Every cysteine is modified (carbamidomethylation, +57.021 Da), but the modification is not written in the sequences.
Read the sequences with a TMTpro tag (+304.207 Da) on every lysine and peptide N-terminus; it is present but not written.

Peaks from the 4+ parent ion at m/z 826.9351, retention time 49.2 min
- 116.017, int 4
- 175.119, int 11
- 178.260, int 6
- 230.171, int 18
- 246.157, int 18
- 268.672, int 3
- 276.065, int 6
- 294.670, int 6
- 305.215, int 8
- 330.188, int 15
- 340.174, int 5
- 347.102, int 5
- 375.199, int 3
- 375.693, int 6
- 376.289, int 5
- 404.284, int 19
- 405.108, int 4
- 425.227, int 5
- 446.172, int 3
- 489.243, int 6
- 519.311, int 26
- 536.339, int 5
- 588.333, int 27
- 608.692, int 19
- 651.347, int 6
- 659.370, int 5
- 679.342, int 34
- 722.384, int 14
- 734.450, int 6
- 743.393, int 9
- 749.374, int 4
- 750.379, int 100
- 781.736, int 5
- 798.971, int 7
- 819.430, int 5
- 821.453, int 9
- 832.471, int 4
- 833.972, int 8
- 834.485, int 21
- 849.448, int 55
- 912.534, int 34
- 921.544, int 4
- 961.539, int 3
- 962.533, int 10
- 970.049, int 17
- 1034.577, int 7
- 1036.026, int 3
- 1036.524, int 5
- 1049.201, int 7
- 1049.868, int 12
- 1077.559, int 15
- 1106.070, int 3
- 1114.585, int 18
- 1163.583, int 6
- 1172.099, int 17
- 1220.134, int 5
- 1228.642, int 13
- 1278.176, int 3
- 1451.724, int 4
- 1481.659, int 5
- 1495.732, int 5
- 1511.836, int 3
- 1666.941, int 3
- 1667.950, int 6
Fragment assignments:
175.119 → y1 +R
246.157 → y2 +A
375.199 → y3 +E
489.243 → y4 +N
921.544 → y5 +K
734.450 → y7^2 +NK
798.971 → y8^2 +E
834.485 → y9^2 +A
912.534 → y11^2 +GV
608.692 → y11^3
970.049 → y12^2 +D
1034.577 → y13^2 +E
1114.585 → y14^2 +C
743.393 → y14^3
1172.099 → y15^2 +D
781.736 → y15^3
1228.642 → y16^2 +L
819.430 → y16^3
1278.176 → y17^2 +V
404.284 → b1 +V
519.311 → b2 +D
679.342 → b3 +C
750.379 → b4 +A
849.448 → b5 +V
962.533 → b6 +L
1077.559 → b7 +D
1481.659 → b10 +CED
961.539 → y12-17^2
1106.070 → y14-17^2
1163.583 → y15-17^2
1220.134 → y16-17^2
376.289 → a1
651.347 → a3
722.384 → a4
821.453 → a5
276.065 → DC internal
347.102 → DCA internal
405.108 → DCE internal
446.172 → DCAV internal
305.215 → intact tag
Best hit: VDCAVLDCEDGVAENKKNEAR
Chance of being right: 0.99
Competing matches: none
Modified residues: only the fixed ones
Theoretical neutral mass: 3303.7009 Da
Precursor mass error: +3.1 ppm
Intensity explained: 77%
Cleavages seen: 18 of 20
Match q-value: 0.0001
Source protein: Citramalyl-CoA lyase, mitochondrial (Clybl, Q8R4N0)
Protein's organism: Mus musculus
Observed mass: 3303.711 Da

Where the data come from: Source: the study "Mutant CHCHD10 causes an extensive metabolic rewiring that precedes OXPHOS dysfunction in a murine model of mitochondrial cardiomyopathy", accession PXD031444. This sample is of Mus musculus origin. Experimental condition: material: heart. Digested with trypsin. Fragmentation: HCD; instrument: Orbitrap Fusion Lumos.